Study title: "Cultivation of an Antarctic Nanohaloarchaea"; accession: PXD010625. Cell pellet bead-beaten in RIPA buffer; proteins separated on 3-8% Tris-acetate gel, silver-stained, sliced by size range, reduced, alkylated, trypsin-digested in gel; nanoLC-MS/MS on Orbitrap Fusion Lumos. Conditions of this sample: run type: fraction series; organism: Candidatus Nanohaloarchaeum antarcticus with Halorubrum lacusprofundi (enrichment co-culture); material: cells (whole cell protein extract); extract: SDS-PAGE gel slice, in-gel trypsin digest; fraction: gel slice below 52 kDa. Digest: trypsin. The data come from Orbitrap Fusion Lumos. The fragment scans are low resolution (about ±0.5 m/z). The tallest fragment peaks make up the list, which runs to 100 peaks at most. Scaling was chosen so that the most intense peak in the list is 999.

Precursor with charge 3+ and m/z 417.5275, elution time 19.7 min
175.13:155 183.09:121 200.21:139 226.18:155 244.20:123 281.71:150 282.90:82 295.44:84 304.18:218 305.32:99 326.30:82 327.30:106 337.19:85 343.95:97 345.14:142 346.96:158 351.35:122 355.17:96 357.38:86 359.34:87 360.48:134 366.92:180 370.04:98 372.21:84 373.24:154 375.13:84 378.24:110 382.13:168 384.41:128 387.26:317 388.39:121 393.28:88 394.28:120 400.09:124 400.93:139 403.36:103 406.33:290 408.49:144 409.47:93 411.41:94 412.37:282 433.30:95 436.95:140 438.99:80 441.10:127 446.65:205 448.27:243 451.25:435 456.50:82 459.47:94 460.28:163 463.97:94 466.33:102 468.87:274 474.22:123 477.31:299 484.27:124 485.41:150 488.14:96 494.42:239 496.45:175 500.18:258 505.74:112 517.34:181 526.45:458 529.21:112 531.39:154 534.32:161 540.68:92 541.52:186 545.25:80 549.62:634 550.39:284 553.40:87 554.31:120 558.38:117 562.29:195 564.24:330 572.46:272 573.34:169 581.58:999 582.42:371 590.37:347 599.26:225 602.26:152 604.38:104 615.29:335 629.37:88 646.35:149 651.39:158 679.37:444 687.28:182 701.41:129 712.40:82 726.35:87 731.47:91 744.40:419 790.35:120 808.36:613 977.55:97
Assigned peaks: 175.13 y1; 304.18 y2; 451.25 y3; 564.24 y4; 679.37 y5; 808.36 y6; 468.87 y7^2; 526.45 y8^2; 590.37 y9^2; 200.21 b2; 687.28 b6; 400.93 b7^2; 474.22 b8^2; 183.09 b2-NH3
Interpretation: AQDKEDLM(+15.99)ER - 0.99
Modifications: oxidation on M8
Formula: C49H83N15O21S
Error: -0.2 ppm
Backbone bonds with an ion: 9 of 9
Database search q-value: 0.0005
Measured neutral mass: 1249.561 Da